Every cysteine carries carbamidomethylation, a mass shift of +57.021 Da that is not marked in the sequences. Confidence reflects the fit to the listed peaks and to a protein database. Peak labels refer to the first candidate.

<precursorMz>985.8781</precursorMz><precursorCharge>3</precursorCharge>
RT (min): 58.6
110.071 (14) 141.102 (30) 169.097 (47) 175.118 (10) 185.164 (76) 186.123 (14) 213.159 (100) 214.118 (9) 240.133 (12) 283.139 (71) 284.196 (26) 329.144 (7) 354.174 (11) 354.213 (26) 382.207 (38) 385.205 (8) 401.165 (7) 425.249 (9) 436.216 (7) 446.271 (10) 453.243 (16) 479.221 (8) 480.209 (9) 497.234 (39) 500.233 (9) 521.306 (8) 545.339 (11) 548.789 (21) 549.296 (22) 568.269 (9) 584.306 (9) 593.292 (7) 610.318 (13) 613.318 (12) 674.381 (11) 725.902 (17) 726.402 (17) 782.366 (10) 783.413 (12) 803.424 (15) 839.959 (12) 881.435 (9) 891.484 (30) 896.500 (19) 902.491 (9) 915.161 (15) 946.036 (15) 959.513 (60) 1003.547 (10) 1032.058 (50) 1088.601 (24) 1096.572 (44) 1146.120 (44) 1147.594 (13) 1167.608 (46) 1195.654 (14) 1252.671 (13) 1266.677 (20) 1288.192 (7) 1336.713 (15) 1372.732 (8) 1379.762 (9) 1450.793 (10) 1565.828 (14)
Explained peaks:
  175.118 y1 +R
  446.271 y3 +K[Acetyl]T
  545.339 y4 +V
  674.381 y5 +E
  803.424 y6 +E
  902.491 y7 +V
  959.513 y8 +G
  1096.572 y9 +H
  548.789 y9++
  1167.608 y10 +A
  584.306 y10++
  1266.677 y11 +V
  1379.762 y12 +L
  1450.793 y13 +A
  725.902 y13++
  1565.828 y14 +D
  783.413 y14++
  839.959 y15++ +I
  896.500 y16++ +L
  946.036 y17++ +V
  1003.547 y18++ +D
  1032.058 y19++ +G
  1088.601 y20++ +L
  1146.120 y21++ +D
  1195.654 y22++ +V
  1252.671 y23++ +N
  1288.192 y24++ +A
  1336.713 y25++ +P
  891.484 y25+++
  915.161 y26+++ +A
  213.159 b2 +VI
  284.196 b3 +A
  549.296 b6-NH3
  1147.594 b12-NH3
  185.164 a2
  141.102 int. AP-CO
  169.097 int. AP
  186.123 int. NV-CO
  214.118 int. NV
  240.133 int. APA
  283.139 int. PAN
  329.144 int. NVD
  354.174 int. APAN
  382.207 int. PANV
  385.205 int. VDLG
  401.165 int. DLGD
  497.234 int. PANVD
  610.318 int. PANVDL
  110.071 imm H
  726.402 y13++ M+1
Peptide matches:
1) VIAPANVDLGDVLIDALVAHGVEEVK[Acetyl]TR (confidence 0.99)
Molecular formula: C131H219N35O42
Matched intensity: 89%
Bonds covered: 25 of 27
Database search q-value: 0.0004
Protein's organism: Streptomyces coelicolor
Precursor neutral mass: 2954.612 Da

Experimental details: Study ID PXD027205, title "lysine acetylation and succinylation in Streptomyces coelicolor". The sample comes from Streptomyces coelicolor. The study maps lysine acetylation and succinylation in Streptomyces coelicolor and tests how deleting the sirtuin-type deacylases CobB1 and CobB2 changes them. Wild type was profiled for the acetylome, and wild type, ∆SccobB1 and ∆SccobB2 were quantified in three biological replicates after antibody enrichment of acetylated or succinylated peptides. The sample: strain: M145; material: mycelium cells; medium: TSB with 50 mM glucose; time: log phase, 2 days. Protease used: trypsin. MS2 spectra: HCD, acquired on Q Exactive HF-X.